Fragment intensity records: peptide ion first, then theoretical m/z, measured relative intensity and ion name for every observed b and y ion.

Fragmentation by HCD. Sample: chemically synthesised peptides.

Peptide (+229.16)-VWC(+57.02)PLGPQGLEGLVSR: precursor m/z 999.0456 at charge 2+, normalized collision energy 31
175.119 : 111 [y1]
329.239 : 778 [b1]
515.318 : 444 [b2]
531.325 : 333 [y5]
661.875 : 111 [y13(2+)]
675.349 : 778 [b3]
885.485 : 333 [b5]
942.507 : 333 [b6]
1055.584 : 222 [y10]
1112.606 : 333 [y11]
1322.743 : 1000 [y13]
1466.766 : 222 [b11]
1482.773 : 333 [y14]
1668.853 : 556 [y15]

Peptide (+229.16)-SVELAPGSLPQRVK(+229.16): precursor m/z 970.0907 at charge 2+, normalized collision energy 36
317.202 : 320 [b1]
376.276 : 230 [y1]
416.271 : 190 [b2]
475.344 : 40 [y2]
545.313 : 660 [b3]
605.877 : 130 [y9(2+)]
641.396 : 40 [y10(2+)]
658.397 : 590 [b4]
697.938 : 50 [y11(2+)]
729.434 : 610 [b5]
732.922 : 100 [b12(2+)]
762.459 : 20 [y12(2+)]
782.456 : 30 [b13(2+)]
811.993 : 30 [y13(2+)]
856.557 : 160 [y5]
883.509 : 30 [b7]
1056.673 : 40 [y7]
1083.625 : 60 [b9]
1113.694 : 60 [y8]
1210.747 : 1000 [y9]
1281.784 : 350 [y10]
1394.868 : 220 [y11]
1464.837 : 10 [b12]
1523.911 : 130 [y12]
1563.906 : 20 [b13]
1622.979 : 80 [y13]

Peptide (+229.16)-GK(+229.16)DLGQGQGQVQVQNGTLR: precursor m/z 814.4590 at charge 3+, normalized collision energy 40
175.119 : 410 [y1]
287.192 : 60 [b1]
288.203 : 60 [y2]
322.728 : 30 [b2(2+)]
380.242 : 1000 [b3(2+)]
389.251 : 30 [y3]
436.784 : 110 [b4(2+)]
446.272 : 120 [y4]
465.295 : 140 [b5(2+)]
529.324 : 220 [b6(2+)]
557.835 : 200 [b7(2+)]
560.315 : 160 [y5]
621.864 : 310 [b8(2+)]
650.375 : 360 [b9(2+)]
688.374 : 270 [y6]
714.404 : 510 [b10(2+)]
759.477 : 220 [b3]
763.938 : 170 [b11(2+)]
787.442 : 270 [y7]
827.967 : 140 [b12(2+)]
872.561 : 50 [b4]
915.501 : 340 [y8]
929.582 : 70 [b5]
1014.569 : 260 [y9]
1057.641 : 110 [b6]
1114.662 : 40 [b7]
1134.129 : 130 [b18(2+)]
1142.628 : 280 [y10]
1199.649 : 260 [y11]
1242.721 : 60 [b8]
1299.742 : 40 [b9]
1384.729 : 150 [y13]
1427.801 : 40 [b10]
1569.809 : 40 [y15]
1682.893 : 70 [y16]

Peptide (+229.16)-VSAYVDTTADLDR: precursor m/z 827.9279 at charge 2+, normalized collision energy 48
175.119 : 1000 [y1]
290.146 : 80 [y2]
329.239 : 320 [b1]
403.230 : 490 [y3]
416.271 : 420 [b2]
487.308 : 440 [b3]
518.257 : 40 [y4]
589.294 : 40 [y5]
650.371 : 360 [b4]
690.342 : 30 [y6]
749.440 : 50 [b5]
791.389 : 130 [y7]
864.466 : 150 [b6]
906.416 : 20 [y8]

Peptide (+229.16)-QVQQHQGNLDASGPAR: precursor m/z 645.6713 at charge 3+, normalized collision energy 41
175.119 : 290 [y1]
246.156 : 10 [y2]
343.209 : 80 [y3]
358.229 : 650 [b1]
400.230 : 150 [y4]
425.740 : 230 [b5(2+)]
457.297 : 720 [b2]
487.262 : 180 [y5]
489.770 : 170 [b6(2+)]
518.280 : 80 [b7(2+)]
558.299 : 940 [y6]
575.302 : 110 [b8(2+)]
585.356 : 1000 [b3]
611.800 : 20 [y12(2+)]
631.844 : 30 [b9(2+)]
673.326 : 310 [y7]
689.357 : 80 [b10(2+)]
713.414 : 930 [b4]
724.876 : 10 [b11(2+)]
768.392 : 10 [b12(2+)]
786.410 : 130 [y8]
850.473 : 110 [b5]
900.453 : 110 [y9]
957.475 : 550 [y10]
1085.533 : 170 [y11]
1222.592 : 50 [y12]

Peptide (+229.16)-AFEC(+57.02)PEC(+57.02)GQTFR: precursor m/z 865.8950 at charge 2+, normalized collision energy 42
175.119 : 630 [y1]
301.207 : 1000 [b1]
322.187 : 190 [y2]
423.235 : 90 [y3]
448.276 : 450 [b2]
551.294 : 30 [y4]
577.318 : 580 [b3]
608.315 : 110 [y5]
737.349 : 470 [b4]
768.346 : 210 [y6]
834.402 : 10 [b5]
897.388 : 30 [y7]
963.444 : 130 [b6]
994.441 : 190 [y8]
1123.475 : 20 [b7]
1154.472 : 120 [y9]
1180.496 : 30 [b8]
1283.514 : 40 [y10]
1430.583 : 50 [y11]

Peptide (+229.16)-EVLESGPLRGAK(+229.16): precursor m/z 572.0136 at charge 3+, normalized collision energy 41
330.721 : 50 [y4(2+)]
359.213 : 740 [b1]
376.276 : 330 [y1]
387.263 : 20 [y5(2+)]
435.790 : 70 [y6(2+)]
447.313 : 190 [y2]
458.281 : 660 [b2]
464.301 : 110 [y7(2+)]
504.334 : 1000 [y3]
507.816 : 730 [y8(2+)]
571.365 : 650 [b3]
605.853 : 110 [b9(2+)]
628.880 : 220 [y10(2+)]
634.364 : 30 [b10(2+)]
660.435 : 20 [y4]
669.883 : 50 [b11(2+)]
678.414 : 380 [y11(2+)]
700.408 : 540 [b4]
787.440 : 210 [b5]
844.461 : 590 [b6]
870.572 : 20 [y6]
927.594 : 40 [y7]
941.514 : 20 [b7]
1014.626 : 80 [y8]
1054.598 : 50 [b8]
1143.668 : 70 [y9]
1256.752 : 50 [y10]
1355.821 : 20 [y11]

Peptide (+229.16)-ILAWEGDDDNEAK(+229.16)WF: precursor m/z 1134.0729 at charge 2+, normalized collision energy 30
343.254 : 840 [b1]
456.338 : 650 [b2]
527.375 : 920 [b3]
709.423 : 240 [y3]
713.455 : 320 [b4]
780.461 : 260 [y4]
842.497 : 480 [b5]
899.519 : 80 [b6]
909.503 : 80 [y5]
958.494 : 1000 [b13(2+)]
1014.546 : 220 [b7]
1023.546 : 290 [y6]
1051.533 : 500 [b14(2+)]
1129.573 : 200 [b8]
1138.573 : 160 [y7]
1244.600 : 260 [b9]
1253.600 : 190 [y8]
1425.648 : 290 [y10]
1487.685 : 100 [b11]
1554.691 : 140 [y11]
1558.722 : 70 [b12]
1740.770 : 150 [y12]
1811.807 : 80 [y13]

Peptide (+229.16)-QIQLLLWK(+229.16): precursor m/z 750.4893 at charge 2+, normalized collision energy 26
358.229 : 780 [b1]
376.276 : 780 [y1]
471.313 : 690 [b2]
562.355 : 1000 [y2]
599.371 : 500 [b3]
675.439 : 760 [y3]
712.456 : 620 [b4]
788.523 : 570 [y4]
825.540 : 810 [b5]
901.607 : 370 [y5]
938.624 : 870 [b6]
1029.666 : 560 [y6]
1124.703 : 400 [b7]
1142.750 : 650 [y7]

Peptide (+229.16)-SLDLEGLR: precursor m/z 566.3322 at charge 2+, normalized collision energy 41
175.119 : 550 [y1]
288.203 : 40 [y2]
317.202 : 170 [b1]
345.224 : 480 [y3]
430.286 : 110 [b2]
474.267 : 60 [y4]
545.313 : 1000 [b3]
587.351 : 660 [y5]
658.397 : 320 [b4]
702.378 : 80 [y6]
787.440 : 280 [b5]
815.462 : 60 [y7]
844.461 : 370 [b6]

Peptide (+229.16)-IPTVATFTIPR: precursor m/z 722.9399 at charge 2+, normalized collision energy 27
272.172 : 40 [y2]
343.254 : 1000 [b1]
551.816 : 40 [y10(2+)]
640.423 : 20 [b4]
711.460 : 20 [b5]
734.420 : 20 [y6]
805.457 : 30 [y7]
812.508 : 10 [b6]
1102.625 : 580 [y10]
1173.708 : 20 [b9]

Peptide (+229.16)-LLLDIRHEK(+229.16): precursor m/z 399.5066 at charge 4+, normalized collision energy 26
253.163 : 10 [y2(2+)]
304.526 : 830 [y5(3+)]
321.692 : 30 [y3(2+)]
342.868 : 40 [y6(3+)]
343.254 : 330 [b1]
364.236 : 20 [b7(3+)]
376.276 : 110 [y1]
380.563 : 60 [y7(3+)]
407.250 : 40 [b8(3+)]
456.285 : 390 [y5(2+)]
456.338 : 500 [b2]
477.321 : 60 [b6(2+)]
505.318 : 60 [y2]
513.798 : 1000 [y6(2+)]
545.850 : 70 [b7(2+)]
569.422 : 60 [b3]
570.340 : 210 [y7(2+)]
626.882 : 20 [y8(2+)]
642.377 : 30 [y3]
684.449 : 370 [b4]